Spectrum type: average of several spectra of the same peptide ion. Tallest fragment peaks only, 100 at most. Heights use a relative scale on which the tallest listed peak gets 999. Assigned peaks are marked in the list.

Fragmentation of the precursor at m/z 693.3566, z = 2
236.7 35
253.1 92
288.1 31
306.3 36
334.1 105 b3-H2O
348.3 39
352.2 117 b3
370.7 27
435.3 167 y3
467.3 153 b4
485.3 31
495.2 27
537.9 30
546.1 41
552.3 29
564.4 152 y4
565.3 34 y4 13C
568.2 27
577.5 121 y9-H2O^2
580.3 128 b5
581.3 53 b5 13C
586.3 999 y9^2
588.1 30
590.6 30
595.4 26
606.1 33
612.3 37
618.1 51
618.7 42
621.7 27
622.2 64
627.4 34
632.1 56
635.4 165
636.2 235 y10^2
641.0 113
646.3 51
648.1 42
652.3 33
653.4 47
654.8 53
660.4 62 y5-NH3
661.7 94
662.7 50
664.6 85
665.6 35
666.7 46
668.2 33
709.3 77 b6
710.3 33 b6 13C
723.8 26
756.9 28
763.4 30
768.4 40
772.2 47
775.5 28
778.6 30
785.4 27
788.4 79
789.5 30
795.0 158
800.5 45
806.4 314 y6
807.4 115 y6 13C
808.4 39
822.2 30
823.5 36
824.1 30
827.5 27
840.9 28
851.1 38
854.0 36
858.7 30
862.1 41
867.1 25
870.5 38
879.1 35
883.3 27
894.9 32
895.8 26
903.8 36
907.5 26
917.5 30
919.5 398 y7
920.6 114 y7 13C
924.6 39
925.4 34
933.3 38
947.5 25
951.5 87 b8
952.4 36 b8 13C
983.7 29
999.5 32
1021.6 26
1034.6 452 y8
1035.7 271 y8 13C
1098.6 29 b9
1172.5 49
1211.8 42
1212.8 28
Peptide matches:
1. DVHDLELEFLR | 99%
Modified residues: none
Monoisotopic mass: 1384.6987 Da
Explained intensity: 57%
Source protein: Diphthine methyl ester synthase (dph5, O74898)
Location: 254-264

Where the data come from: Sample species: Schizosaccharomyces pombe. Fragmentation used: CID. Fragments were measured at unit resolution, so match them within 0.5 m/z.